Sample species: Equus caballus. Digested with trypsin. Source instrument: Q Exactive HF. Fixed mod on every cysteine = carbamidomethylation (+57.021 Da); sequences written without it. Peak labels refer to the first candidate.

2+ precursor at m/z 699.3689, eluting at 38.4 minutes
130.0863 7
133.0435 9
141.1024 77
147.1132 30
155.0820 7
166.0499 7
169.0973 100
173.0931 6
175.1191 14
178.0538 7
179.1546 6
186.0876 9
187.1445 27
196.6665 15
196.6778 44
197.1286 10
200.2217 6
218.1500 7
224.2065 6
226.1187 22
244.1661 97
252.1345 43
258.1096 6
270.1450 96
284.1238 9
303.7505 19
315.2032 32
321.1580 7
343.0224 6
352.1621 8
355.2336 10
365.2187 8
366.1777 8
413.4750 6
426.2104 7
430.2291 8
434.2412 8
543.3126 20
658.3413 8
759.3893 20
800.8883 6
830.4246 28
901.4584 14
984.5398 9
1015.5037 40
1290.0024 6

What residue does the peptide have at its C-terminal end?
K, lysine.

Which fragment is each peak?
147.1132 -> y1, 244.1661 -> y2, 315.2032 -> y3, 430.2291 -> y4, 543.3126 -> y5, 658.3413 -> y6, 759.3893 -> y7, 830.4246 -> y8, 901.4584 -> y9, 1015.5037 -> y10, 169.0973 -> b2, 270.1450 -> b3, 130.0863 -> y1-NH3, 252.1345 -> b3-H2O, 365.2187 -> b4-H2O, 141.1024 -> a2, 155.0820 -> int. AT-H2O, 173.0931 -> int. AT, 186.0876 -> int. NA, 284.1238 -> int. DAP

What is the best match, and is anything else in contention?
PATINAATDLDAPK (99%)

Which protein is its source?
Tenascin (TNC, A0A3Q2HD92), residues 976 to 989.